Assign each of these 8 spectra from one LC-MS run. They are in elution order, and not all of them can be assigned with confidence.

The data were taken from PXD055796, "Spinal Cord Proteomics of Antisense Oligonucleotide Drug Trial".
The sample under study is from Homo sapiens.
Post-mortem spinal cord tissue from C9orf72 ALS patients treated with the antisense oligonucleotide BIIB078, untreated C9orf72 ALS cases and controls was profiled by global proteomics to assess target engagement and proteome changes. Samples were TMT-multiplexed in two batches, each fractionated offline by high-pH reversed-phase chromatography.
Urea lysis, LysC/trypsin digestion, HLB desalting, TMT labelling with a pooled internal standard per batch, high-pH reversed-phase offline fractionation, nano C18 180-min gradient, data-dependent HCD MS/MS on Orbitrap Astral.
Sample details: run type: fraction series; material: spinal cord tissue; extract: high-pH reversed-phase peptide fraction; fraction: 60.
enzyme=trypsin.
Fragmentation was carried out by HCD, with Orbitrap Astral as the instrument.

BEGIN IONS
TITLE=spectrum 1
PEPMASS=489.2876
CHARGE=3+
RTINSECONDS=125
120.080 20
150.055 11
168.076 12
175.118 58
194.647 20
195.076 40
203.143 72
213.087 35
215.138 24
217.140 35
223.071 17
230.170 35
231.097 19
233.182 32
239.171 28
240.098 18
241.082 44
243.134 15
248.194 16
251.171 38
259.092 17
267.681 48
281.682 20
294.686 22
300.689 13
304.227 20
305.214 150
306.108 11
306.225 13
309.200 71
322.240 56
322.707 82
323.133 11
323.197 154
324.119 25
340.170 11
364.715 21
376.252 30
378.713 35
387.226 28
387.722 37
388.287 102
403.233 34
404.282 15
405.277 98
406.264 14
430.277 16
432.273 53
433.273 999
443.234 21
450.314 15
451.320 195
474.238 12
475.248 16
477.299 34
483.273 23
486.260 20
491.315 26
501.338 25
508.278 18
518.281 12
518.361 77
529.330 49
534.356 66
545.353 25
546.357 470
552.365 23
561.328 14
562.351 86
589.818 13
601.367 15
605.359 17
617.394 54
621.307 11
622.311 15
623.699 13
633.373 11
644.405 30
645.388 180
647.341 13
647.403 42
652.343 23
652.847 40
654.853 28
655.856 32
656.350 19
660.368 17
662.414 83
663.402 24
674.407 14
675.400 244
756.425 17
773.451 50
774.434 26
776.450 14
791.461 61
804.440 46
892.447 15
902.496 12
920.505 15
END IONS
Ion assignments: {"y1": 451.320, "y2": 534.356, "y2^2+": 267.681, "y3": 662.414, "y4": 791.461, "y5": 920.505, "b1": 433.273, "b2": 546.357, "b3": 675.400, "b4": 804.440, "y3-H2O": 644.405, "y3-NH3": 645.388, "y3-H2O^2+": 322.707, "y3-NH3^2+": 323.197, "y4-H2O": 773.451, "y4-NH3": 774.434, "y4-H2O^2+": 387.226, "y4-NH3^2+": 387.722, "y5-H2O": 902.496, "b2-NH3": 529.330, "a1": 405.277, "a2": 518.361, "a3": 647.403, "a4": 776.450, "internal IE-CO": 215.138, "internal EE-CO": 231.097, "internal EE-H2O": 241.082, "internal IE": 243.134, "internal EE": 259.092, "whole tag": 305.214}
Interpretation: (+304.21)-QIEEQT(-18.01)K(+304.21)
Reliability: 0.90
PTMs: a TMTpro tag on the N-terminus, dehydration on T6 and a TMTpro tag on K7
From protein: Moesin (MSN, P26038)
Location: 353-359
Measured neutral mass: 1464.841 Da

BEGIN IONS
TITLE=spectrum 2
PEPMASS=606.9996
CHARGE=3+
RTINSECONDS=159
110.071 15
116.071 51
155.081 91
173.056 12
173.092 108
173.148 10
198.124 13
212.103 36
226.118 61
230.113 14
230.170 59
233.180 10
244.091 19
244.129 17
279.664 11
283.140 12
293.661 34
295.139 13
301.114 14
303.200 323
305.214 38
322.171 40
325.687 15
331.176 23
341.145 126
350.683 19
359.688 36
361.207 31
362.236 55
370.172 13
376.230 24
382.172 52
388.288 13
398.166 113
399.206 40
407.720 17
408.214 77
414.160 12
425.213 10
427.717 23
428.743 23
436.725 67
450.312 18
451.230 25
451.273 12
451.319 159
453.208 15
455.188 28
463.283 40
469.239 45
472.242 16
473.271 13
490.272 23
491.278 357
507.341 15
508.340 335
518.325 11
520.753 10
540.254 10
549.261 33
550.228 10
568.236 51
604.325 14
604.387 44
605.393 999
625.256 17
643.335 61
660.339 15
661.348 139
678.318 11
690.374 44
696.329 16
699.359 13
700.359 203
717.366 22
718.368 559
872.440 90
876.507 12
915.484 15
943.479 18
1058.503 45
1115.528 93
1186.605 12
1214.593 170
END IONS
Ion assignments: {"y1": 451.319, "y2": 508.340, "y3": 605.393, "y3^2+": 303.200, "y6": 876.507, "b1": 362.236, "b2": 491.278, "b3": 604.325, "b4": 661.348, "b5": 718.368, "b7": 872.440, "b8": 943.479, "b9": 1058.503, "b10": 1115.528, "b11": 1214.593, "b2-H2O": 473.271, "b4-H2O": 643.335, "b5-H2O": 700.359, "a2": 463.283, "a5": 690.374, "a8": 915.484, "a11": 1186.605, "internal GP": 155.081, "internal DG": 173.056, "internal GGP": 212.103, "internal PGA": 226.118, "internal GAD": 244.091, "internal GPGA": 283.140, "internal GADG": 301.114, "internal PGAD": 341.145, "internal P(+15.99)GGPG": 382.172, "internal PGADG": 398.166, "internal P(+15.99)GGPGA": 453.208, "whole tag": 305.214}
Interpretation: (+304.21)-GEP(+15.99)GGPGADGVPGK(+304.21)
Reliability: 0.90
PTMs: a TMTpro tag on the N-terminus, oxidation on P3 and a TMTpro tag on K14
From protein: Collagen alpha-1(III) chain (COL3A1, P02461)
Location: 744-757
Measured neutral mass: 1817.977 Da

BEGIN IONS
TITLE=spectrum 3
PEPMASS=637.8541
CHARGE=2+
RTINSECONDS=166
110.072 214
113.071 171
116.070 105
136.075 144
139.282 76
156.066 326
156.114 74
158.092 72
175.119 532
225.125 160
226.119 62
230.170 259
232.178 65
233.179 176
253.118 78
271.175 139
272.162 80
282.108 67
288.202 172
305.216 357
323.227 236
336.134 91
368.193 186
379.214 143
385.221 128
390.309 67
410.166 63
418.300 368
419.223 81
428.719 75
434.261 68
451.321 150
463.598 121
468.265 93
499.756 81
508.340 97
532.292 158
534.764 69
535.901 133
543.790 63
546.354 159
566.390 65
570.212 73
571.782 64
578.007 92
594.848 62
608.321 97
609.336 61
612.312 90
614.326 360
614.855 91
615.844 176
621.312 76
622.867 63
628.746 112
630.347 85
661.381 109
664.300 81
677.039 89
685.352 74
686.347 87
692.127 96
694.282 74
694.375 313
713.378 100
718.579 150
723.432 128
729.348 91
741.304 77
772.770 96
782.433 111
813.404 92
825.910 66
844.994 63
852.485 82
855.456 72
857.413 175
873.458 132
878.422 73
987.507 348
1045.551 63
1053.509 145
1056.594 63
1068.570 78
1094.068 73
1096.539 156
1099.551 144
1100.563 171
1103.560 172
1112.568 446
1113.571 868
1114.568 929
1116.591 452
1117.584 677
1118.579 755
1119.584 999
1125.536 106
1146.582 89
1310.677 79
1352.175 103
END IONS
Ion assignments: {"y1": 175.119, "y2": 288.202, "y5": 614.326, "y6": 729.348, "y7": 857.413, "b1": 418.300, "b2": 546.354, "b3": 661.381, "b5": 873.458, "b6": 987.507, "y1-NH3": 158.092, "y2-NH3": 271.175, "y3-NH3": 385.221, "y4-NH3": 468.265, "b5-H2O": 855.456, "a1": 390.309, "whole tag": 305.216}
Interpretation: (+304.21)-LQDET(-18.01)NLR
Reliability: 0.75
Other possibilities: (+304.21)-LQDE(-18.01)TNLR 0.15
The peaks do not settle the modification site.
From protein: Glial fibrillary acidic protein (GFAP, P14136)
Location: 155-162
Measured neutral mass: 1273.694 Da

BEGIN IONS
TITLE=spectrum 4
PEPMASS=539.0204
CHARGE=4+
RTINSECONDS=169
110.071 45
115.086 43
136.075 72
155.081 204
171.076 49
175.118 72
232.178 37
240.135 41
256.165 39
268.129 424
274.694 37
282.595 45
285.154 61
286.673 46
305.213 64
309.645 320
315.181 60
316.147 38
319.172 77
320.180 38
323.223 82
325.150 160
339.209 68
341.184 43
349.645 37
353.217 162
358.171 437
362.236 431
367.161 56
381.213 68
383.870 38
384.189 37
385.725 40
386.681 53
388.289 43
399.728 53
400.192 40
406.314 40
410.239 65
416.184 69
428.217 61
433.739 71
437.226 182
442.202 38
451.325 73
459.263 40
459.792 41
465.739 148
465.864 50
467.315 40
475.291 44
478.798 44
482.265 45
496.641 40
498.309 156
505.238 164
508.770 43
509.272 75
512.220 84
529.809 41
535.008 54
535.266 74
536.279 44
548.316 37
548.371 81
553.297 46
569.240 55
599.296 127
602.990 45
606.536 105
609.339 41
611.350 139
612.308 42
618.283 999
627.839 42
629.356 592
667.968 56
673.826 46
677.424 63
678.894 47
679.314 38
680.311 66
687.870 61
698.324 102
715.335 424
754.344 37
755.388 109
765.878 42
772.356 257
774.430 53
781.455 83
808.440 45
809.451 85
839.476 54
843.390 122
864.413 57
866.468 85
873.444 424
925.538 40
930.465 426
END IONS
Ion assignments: {"y1": 175.118, "y3": 319.172, "y5": 505.238, "y6": 618.283, "y6^2+": 309.645, "y7": 715.335, "y7^2+": 358.171, "y8": 772.356, "y8^2+": 386.681, "y9": 843.390, "y13^2+": 612.308, "b1": 362.236, "b4": 629.356, "b6": 873.444, "b7": 930.465, "y8-H2O": 754.344, "b4-H2O": 611.350, "b7-CH4SO": 866.468, "internal GP": 155.081, "internal P(+15.99)G": 171.076, "internal PP(+15.99)G": 268.129, "internal GPP(+15.99)G": 325.150, "internal PP(+15.99)GL": 381.213, "internal PP(+15.99)GLAG": 509.272, "internal PP(+15.99)GPM(+15.99)": 512.220, "internal PP(+15.99)GPM(+15.99)G": 569.240, "whole tag": 305.213}
Interpretation: (+304.21)-GPP(+15.99)GPM(+15.99)GPP(+15.99)GLAGPP(+15.99)GESGR
Reliability: 0.40
Other possibilities: (+304.21)-GPP(+15.99)GP(+15.99)MGPP(+15.99)GLAGPP(+15.99)GESGR 0.20; (+304.21)-GP(+15.99)PGPM(+15.99)GPP(+15.99)GLAGPP(+15.99)GESGR 0.05
The peaks do not settle the modification site.
Measured neutral mass: 2152.052 Da

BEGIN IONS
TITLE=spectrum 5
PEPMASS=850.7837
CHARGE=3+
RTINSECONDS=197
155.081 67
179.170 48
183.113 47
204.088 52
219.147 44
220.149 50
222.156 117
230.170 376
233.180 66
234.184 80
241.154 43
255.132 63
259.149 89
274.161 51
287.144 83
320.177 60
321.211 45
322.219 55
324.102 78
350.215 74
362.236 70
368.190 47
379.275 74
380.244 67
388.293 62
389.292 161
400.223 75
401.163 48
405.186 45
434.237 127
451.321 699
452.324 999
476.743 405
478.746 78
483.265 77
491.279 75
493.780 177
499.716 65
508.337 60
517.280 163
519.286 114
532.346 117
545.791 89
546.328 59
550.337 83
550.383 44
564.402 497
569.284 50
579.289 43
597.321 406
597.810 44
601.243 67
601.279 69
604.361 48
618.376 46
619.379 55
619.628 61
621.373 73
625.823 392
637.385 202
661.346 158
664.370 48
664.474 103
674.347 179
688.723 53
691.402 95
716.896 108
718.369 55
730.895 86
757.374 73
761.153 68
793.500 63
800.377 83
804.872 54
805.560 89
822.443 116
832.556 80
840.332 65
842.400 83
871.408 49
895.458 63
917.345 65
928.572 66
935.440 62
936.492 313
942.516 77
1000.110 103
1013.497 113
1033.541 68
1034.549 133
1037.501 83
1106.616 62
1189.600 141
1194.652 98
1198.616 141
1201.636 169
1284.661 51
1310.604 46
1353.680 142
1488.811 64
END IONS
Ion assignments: {"y1": 451.321, "y2": 508.337, "y3": 637.385, "y6": 936.492, "y7": 1033.541, "y7^2+": 517.280, "y8^2+": 545.791, "b1": 362.236, "b2": 491.279, "b4": 661.346, "b6": 895.458, "b7^2+": 476.743, "b9^2+": 597.321, "b10^2+": 625.823, "b11^2+": 674.347, "b12^2+": 730.895, "y3-H2O": 619.379, "b18-NH3^2+": 1013.497, "internal P(+15.99)GPH": 405.186}
Interpretation: (+304.21)-GEP(+15.99)GPHGIQGPIGPP(+15.99)GEEGK(+304.21)
Reliability: 0.75
Measured neutral mass: 2549.329 Da

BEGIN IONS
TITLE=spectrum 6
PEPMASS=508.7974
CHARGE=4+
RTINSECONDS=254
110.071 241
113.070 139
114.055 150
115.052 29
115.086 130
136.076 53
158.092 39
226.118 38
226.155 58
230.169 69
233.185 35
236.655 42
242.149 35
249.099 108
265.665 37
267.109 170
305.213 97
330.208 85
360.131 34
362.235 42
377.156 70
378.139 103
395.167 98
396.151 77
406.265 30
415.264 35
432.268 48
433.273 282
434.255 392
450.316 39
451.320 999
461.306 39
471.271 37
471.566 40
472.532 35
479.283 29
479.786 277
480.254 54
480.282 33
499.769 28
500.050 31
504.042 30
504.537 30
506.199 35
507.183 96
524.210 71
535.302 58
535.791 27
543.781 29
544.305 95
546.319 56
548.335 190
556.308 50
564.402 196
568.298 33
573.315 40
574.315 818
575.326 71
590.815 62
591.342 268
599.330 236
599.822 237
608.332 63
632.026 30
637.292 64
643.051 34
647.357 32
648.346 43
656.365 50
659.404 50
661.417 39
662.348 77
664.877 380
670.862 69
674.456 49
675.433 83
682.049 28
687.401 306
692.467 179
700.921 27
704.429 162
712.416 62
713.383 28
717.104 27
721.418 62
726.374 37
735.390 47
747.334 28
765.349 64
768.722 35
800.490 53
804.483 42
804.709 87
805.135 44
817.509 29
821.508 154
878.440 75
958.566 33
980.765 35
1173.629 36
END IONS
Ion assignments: {"y1": 451.320, "y2": 564.402, "y3": 692.467, "y4": 821.508, "y5": 958.566, "y5^2+": 479.786, "y6^2+": 544.305, "y7^2+": 608.332, "y8^2+": 664.877, "y9^2+": 721.418, "b1": 434.255, "b2": 591.342, "b3": 704.429, "b4": 817.509, "b8^2+": 670.862, "y3-H2O": 674.456, "y3-NH3": 675.433, "y4-NH3": 804.483, "y5-NH3^2+": 471.271, "y6-H2O^2+": 535.302, "y6-NH3^2+": 535.791, "y7-H2O^2+": 599.330, "y7-NH3^2+": 599.822, "y8-NH3^2+": 656.365, "y9-H2O^2+": 712.416, "b2-NH3": 574.315, "b3-NH3": 687.401, "b4-NH3": 800.490, "b8-NH3^2+": 662.348, "b9-NH3^2+": 726.374, "a1": 406.265, "precursor-NH3^4+": 504.537, "internal LQ": 242.149, "internal EH-H2O": 249.099, "internal EH": 267.109, "internal QEH-H2O": 377.156, "internal EHE-H2O": 378.139, "internal QEH": 395.167, "internal EHE": 396.151, "internal QEHE": 524.210, "imm. H": 110.071, "whole tag": 305.213}
Interpretation: (+304.21)-ER(+0.98)ILQEHEQIK(+304.21)
Reliability: 0.90
PTMs: a TMTpro tag on the N-terminus, citrullination on R2 and a TMTpro tag on K11
From protein: Eukaryotic translation initiation factor 3 subunit A (EIF3A, Q14152)
Location: 622-632
Measured neutral mass: 2031.160 Da

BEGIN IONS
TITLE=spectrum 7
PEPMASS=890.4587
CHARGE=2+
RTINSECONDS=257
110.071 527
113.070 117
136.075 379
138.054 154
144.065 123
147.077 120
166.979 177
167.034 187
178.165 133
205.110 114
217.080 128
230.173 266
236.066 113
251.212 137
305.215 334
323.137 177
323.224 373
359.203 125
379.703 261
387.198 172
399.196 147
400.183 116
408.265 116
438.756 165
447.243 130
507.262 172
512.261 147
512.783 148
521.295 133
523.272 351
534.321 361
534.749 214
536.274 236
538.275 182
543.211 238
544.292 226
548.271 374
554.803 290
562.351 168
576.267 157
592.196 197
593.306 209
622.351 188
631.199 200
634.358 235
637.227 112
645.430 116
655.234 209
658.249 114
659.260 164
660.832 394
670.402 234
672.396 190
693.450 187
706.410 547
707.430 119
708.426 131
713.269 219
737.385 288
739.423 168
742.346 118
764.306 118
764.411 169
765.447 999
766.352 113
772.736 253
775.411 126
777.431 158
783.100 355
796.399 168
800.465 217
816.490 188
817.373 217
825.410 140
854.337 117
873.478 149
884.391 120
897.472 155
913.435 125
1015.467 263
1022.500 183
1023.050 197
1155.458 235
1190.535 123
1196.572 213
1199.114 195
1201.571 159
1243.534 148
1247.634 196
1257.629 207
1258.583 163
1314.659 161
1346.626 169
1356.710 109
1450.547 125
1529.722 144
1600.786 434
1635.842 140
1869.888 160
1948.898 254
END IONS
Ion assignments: {"y3": 708.426, "y4": 765.447, "y8": 1257.629, "b3": 622.351, "b4": 737.385, "b6": 1015.467, "y2-NH3": 562.351, "a1": 408.265, "imm. Y": 136.075, "whole tag": 305.215}
Interpretation: (+304.21)-MSVDYN(+0.98)GEQK(+304.21)
Reliability: 0.30
Measured neutral mass: 1778.903 Da

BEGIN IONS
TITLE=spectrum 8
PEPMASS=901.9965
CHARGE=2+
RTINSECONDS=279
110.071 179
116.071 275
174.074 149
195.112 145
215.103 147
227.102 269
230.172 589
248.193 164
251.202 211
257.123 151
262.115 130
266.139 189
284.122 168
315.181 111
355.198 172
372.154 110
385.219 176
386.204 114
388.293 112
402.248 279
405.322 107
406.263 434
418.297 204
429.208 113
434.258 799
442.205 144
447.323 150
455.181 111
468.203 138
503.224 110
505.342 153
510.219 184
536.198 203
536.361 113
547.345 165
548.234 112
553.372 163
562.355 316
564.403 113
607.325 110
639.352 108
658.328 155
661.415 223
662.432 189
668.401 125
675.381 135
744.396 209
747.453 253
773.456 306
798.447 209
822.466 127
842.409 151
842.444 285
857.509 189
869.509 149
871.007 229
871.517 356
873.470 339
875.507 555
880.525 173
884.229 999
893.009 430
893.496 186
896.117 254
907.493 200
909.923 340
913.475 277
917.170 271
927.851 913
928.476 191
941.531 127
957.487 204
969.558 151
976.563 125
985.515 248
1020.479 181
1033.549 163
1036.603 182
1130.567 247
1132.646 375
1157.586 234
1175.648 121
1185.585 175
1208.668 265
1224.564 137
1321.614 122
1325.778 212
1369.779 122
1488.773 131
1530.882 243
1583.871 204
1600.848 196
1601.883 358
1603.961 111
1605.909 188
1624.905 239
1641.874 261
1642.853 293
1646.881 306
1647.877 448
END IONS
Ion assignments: {"y4": 402.248, "y9": 928.476, "y10": 985.515, "y12": 1185.585, "b1": 406.263, "b4": 747.453, "b6": 875.507, "b7": 976.563, "b9": 1175.648, "y4-NH3": 385.219, "b6-H2O": 857.509, "precursor-H2O^2+": 893.009, "precursor-NH3^2+": 893.496}
Interpretation: (+304.21)-TVLEAGTQAPEGVAR
Reliability: 0.60
Measured neutral mass: 1801.978 Da